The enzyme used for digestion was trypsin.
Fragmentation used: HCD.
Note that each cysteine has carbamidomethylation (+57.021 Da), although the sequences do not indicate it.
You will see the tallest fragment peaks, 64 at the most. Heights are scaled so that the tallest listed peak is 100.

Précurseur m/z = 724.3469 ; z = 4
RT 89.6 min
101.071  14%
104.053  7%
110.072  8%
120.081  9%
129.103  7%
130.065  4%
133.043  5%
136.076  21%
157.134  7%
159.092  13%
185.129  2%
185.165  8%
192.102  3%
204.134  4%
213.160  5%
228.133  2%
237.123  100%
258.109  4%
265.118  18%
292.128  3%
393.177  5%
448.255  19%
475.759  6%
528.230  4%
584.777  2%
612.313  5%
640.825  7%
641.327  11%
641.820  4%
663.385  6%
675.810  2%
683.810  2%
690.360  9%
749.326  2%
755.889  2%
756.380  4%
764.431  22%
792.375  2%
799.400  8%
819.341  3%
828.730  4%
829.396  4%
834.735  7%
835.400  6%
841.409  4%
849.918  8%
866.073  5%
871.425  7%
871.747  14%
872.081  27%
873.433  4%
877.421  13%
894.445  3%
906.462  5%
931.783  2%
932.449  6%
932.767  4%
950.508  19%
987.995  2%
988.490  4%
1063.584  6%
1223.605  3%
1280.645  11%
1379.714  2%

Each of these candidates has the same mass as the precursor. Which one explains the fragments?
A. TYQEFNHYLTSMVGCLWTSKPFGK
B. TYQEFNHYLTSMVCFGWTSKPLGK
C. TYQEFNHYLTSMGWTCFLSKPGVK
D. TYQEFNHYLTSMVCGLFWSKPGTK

The peptide is TYQEFNHYLTSMVGCLWTSKPFGK (A).

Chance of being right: 0.99
Fragment matches: a(2) 237.123; y(7) 764.431; Y immonium 136.076; y(8) 950.508; y(4) 448.255; b(2) 265.118; Q immonium 101.071; W immonium 159.092; y(22)^3 877.421; y(11) 1280.645; F immonium 120.081; y(12)^2 690.360; H immonium 110.072; y(14)^2 799.400; y(15)^2 849.918; y(1)-H2O 129.103; M immonium 104.053; y(11)^2 640.825; y(21)^3 834.735; y(6) 663.385; y(8)^2 475.759; y(9) 1063.584; y(16)^2 906.462; C(cam) immonium 133.043; y(10)^2 612.313; b(3) 393.177; y(2) 204.134; y(17)^2 iso1 988.490; y(15)-NH3^2 841.409; int(QE) 258.109; int(YQ) 292.128; b(12)-H2O^2 749.326; y(12) 1379.714; y(23)^3 931.783; b(11)-H2O^2 683.810; y(17)^2 987.995